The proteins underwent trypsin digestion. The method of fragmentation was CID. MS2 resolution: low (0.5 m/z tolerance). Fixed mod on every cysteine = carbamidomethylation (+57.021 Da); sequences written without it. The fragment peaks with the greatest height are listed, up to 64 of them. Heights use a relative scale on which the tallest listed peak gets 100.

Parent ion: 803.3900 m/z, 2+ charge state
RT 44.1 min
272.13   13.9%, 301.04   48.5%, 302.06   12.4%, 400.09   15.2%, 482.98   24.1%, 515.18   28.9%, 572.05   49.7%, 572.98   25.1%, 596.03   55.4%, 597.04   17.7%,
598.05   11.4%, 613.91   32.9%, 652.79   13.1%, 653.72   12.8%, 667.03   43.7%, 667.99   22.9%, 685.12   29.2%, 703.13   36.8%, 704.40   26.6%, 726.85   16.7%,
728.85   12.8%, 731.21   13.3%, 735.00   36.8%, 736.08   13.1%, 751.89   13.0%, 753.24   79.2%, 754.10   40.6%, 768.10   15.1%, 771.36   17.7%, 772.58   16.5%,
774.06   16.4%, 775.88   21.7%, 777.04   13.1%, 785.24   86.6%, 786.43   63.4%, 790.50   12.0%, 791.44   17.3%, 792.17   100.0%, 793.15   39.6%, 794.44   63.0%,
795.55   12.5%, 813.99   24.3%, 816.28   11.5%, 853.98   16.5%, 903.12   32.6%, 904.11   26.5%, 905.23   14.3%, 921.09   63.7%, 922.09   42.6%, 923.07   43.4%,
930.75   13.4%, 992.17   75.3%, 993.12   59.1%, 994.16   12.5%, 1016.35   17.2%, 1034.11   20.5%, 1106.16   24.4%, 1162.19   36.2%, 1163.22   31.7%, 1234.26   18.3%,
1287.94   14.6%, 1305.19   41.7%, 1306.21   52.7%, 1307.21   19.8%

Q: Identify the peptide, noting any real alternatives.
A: EATAAGLAEGYGDVGPK (prob. 99%)

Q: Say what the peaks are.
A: 792.17 y8, 992.17 y10, 921.09 y9, 794.44 parent-H2O++, 993.12 y10 13C, 596.03 b7-H2O, 572.05 y6, 301.04 y3, 667.03 b8-H2O, 922.09 y9 13C, 1305.19 b14, 793.15 y8 13C, 735.00 y7, 703.13 y15++, 1162.19 y12, 613.91 b7, 1163.22 y12 13C, 685.12 b8, 515.18 y5, 572.98 y6 13C, 813.99 b9, 482.98 b6-H2O, 667.99 b8-H2O 13C, 1034.11 b11, 597.04 b7-H2O 13C, 774.06 y8-H2O, 400.09 y4, 652.79 y14++, 736.08 y7 13C

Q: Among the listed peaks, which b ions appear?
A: b7, b8, b9, b11 and b14.

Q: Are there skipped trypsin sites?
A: Missed cleavages: none.